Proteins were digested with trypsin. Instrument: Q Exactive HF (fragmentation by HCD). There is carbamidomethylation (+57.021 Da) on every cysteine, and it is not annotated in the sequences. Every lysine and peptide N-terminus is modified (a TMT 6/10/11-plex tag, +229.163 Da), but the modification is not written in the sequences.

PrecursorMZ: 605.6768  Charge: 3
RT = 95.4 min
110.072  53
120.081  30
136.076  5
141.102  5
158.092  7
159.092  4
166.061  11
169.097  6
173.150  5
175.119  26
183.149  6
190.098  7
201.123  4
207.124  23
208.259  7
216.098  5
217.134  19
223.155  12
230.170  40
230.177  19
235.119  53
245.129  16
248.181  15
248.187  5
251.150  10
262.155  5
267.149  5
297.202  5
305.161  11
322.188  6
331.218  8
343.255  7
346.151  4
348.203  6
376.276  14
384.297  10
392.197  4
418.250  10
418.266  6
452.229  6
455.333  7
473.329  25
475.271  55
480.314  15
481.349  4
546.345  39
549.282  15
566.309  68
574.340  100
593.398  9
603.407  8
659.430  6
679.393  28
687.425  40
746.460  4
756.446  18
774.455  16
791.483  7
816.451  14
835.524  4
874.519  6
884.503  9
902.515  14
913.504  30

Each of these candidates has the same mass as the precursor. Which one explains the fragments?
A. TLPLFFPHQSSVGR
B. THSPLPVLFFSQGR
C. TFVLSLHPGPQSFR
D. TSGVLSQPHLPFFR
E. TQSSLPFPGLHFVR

Option D: TSGVLSQPHLPFFR.

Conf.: secure
Marked peaks: 110.072 = H immonium, 120.081 = F immonium, 158.092 = y1-NH3, 175.119 = y1, 201.123 = int. LS, 207.124 = int. PH-CO, 216.098 = int. SQ, 217.134 = int. PF-CO, 223.155 = int. HL-CO, 230.170 = intact tag, 235.119 = int. PH, 245.129 = int. PF, 251.150 = int. HL, 305.161 = y2-NH3, 322.188 = y2, 331.218 = b1, 348.203 = int. PHL, 392.197 = int. PFF, 418.250 = b2, 452.229 = y3-NH3, 475.271 = b3, 546.345 = a4, 549.282 = y4-NH3, 566.309 = y4, 574.340 = b4, 659.430 = a5, 679.393 = y5, 687.425 = b5, 746.460 = a6, 756.446 = b6-H2O, 774.455 = b6, 816.451 = y6, 874.519 = a7, 884.503 = b7-H2O, 902.515 = b7, 913.504 = y7